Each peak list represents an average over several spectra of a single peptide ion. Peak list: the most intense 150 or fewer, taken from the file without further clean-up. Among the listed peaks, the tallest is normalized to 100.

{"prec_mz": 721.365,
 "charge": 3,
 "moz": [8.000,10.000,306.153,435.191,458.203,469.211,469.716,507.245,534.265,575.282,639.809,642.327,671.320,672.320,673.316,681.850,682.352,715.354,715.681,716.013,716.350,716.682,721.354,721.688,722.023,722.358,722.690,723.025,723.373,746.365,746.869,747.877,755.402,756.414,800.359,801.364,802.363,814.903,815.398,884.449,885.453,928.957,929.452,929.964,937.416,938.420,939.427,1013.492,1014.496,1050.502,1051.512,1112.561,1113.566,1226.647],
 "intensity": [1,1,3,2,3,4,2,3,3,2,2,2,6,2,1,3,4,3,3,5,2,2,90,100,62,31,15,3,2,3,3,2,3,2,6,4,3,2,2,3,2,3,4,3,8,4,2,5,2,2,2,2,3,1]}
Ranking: {"RWDALLEEVIHEHVEMR": 0.99}
Modified residues: none
Chemical formula: C95H148N28O28S
Calculated monoisotopic mass: 2161.0739 Da
Source protein: Cytochrome P450 71C3 (CYP71C3, P93703)
Residues: 273-289
Species: Zea mays
Order not shown by the fragments: R1-D3, A4-L5, M16-R17
Matched peaks: 306.153 = y2; 435.191 = y3; 534.265 = y4; 671.320 = y5; 800.359 = y6; 937.416 = y7; 469.211 = y7^2; 1050.502 = y8; 575.282 = y9^2; 639.809 = y10^2; 458.203 = b3; 642.327 = b5; 755.402 = b6; 884.449 = b7; 1013.492 = b8; 507.245 = b8^2; 1112.561 = b9; 681.850 = b11^2; 746.365 = b12^2; 814.903 = b13^2; 928.957 = b15^2; 715.354 = precursor-18^3; 721.354 = precursor^3; 469.716 = y7^2 13C; 672.320 = y5 13C; 673.316 = y5 13C2; 682.352 = b11^2 13C; 715.681 = precursor-18^3 13C; 716.013 = precursor-18^3 13C2; 716.350 = precursor-18^3 13C3; 721.688 = precursor^3 13C; 722.023 = precursor^3 13C2; 722.358 = precursor^3 13C3; 746.869 = b12^2 13C; 756.414 = b6 13C; 801.364 = y6 13C; 802.363 = y6 13C2; 815.398 = b13^2 13C; 885.453 = b7 13C; 929.452 = b15^2 13C; 929.964 = b15^2 13C2; 938.420 = y7 13C; 939.427 = y7 13C2; 1014.496 = b8 13C; 1051.512 = y8 13C; 1113.566 = b9 13C

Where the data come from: The biological source of the sample is Zea mays. The fragmentation method was CID.